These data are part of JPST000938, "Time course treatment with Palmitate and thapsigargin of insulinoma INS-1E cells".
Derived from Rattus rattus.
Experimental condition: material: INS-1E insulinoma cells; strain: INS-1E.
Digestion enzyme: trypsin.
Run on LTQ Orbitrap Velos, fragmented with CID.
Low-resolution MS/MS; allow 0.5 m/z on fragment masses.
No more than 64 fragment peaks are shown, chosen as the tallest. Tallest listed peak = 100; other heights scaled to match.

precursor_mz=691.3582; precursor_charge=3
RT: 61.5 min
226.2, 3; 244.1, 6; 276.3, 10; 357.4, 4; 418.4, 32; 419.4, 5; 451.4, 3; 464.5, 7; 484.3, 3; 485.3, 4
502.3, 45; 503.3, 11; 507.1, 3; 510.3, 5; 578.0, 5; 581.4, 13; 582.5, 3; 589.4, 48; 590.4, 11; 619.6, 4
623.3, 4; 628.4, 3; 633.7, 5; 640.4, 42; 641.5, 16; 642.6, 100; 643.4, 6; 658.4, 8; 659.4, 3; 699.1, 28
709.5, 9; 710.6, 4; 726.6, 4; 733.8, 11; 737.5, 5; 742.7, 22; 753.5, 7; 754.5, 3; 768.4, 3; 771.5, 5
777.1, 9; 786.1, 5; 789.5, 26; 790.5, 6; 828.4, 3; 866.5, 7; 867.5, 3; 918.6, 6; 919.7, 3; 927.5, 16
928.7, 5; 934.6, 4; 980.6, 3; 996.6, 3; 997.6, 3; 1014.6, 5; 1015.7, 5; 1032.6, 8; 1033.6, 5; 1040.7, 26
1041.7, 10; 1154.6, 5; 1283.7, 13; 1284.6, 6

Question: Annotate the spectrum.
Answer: y2+ 276.3, y4+ 502.3, y5+ 589.4, y7+ 789.5, y8+ 918.6, y9+ 1032.6, b1+ 418.4, b2+ 581.4, b3+ 709.5, b4+ 927.5, b5+ 1040.7, b6+ 1154.6, b7+ 1283.7, b7++ 642.6, b8++ 699.1, b9++ 742.7, b10++ 786.1, y4-H2O+ 484.3, y4-NH3+ 485.3, y6-H2O+ 658.4, y7-H2O+ 771.5, y9-H2O+ 1014.6, b10-H2O++ 777.1, b1+ isotope 419.4, y4+ isotope 503.3, b2+ isotope 582.5, y5+ isotope 590.4, b3+ isotope 710.6, y7+ isotope 790.5, y8+ isotope 919.7, b4+ isotope 928.7, y9+ isotope 1033.6, b5+ isotope 1041.7, b7+ isotope 1284.6

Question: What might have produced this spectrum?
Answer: [+304.2054]-IYQW[+31.9898]INELSSPETR
Confidence: 0.90

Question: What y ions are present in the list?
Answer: y2, y4, y5, y7, y8 and y9.